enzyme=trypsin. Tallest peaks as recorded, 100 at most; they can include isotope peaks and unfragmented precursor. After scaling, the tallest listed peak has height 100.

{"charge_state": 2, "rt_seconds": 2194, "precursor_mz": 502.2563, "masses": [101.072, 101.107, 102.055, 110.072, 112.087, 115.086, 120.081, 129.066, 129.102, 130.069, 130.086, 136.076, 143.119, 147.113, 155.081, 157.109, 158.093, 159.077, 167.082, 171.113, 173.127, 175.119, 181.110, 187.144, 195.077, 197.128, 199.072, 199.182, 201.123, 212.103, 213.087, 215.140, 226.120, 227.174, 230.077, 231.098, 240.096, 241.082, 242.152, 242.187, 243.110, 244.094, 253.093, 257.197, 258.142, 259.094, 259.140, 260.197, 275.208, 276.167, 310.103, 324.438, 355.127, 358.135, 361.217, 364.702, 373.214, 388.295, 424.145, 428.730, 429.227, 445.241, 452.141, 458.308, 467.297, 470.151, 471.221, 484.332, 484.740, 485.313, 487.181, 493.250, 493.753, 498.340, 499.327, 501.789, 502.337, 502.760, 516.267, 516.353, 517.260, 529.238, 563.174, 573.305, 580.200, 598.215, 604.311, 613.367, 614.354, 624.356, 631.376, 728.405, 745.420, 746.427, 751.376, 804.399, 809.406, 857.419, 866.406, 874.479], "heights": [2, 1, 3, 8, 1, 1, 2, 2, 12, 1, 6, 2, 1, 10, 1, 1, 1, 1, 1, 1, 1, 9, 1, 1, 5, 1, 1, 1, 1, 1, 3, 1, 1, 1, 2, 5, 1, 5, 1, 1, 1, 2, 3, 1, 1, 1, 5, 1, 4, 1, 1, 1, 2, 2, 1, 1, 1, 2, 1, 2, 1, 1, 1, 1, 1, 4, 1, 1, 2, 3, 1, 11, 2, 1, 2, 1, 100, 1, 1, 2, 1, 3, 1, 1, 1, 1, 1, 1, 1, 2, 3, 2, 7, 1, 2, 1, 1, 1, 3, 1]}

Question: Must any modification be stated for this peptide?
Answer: No, nothing to report.

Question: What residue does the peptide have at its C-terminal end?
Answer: It is lysine (K).

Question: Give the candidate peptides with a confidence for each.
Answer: EENDQLKK [0.99]

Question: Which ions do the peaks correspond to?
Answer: 101.072 is immonium Q, 101.107 is immonium K, 102.055 is a1+, 129.102 is y1-H2O+, 130.086 is y1-NH3+, 147.113 is y1+, 231.098 is a2+, 241.082 is b2-H2O+, 257.197 is y2-H2O+, 259.094 is b2+, 275.208 is y2+, 355.127 is b3-H2O+, 358.135 is int. NDQ, 364.702 is y6-NH3++, 373.214 is y6++, 388.295 is y3+, 428.730 is y7-H2O++, 470.151 is b4-H2O+, 471.221 is int. NDQL, 487.181 is int. ENDQ, 493.250 is p-H2O++, 493.753 is p-H2O++ isotope, 498.340 is y4-H2O+, 499.327 is y4-NH3+, 516.353 is y4+, 598.215 is b5-H2O+, 613.367 is y5-H2O+, 614.354 is y5-NH3+, 631.376 is y5+, 745.420 is y6+, 746.427 is y6+ isotope

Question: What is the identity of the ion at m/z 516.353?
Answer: The signal at m/z 516.353 is annotated y4+: the last 4 residues (QLKK), charge 1+.

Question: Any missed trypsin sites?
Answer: 1 missed: after K7.

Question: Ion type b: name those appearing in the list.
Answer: b2.

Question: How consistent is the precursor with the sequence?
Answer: The m/z calculates to 502.2564, so the error is -0.1 ppm.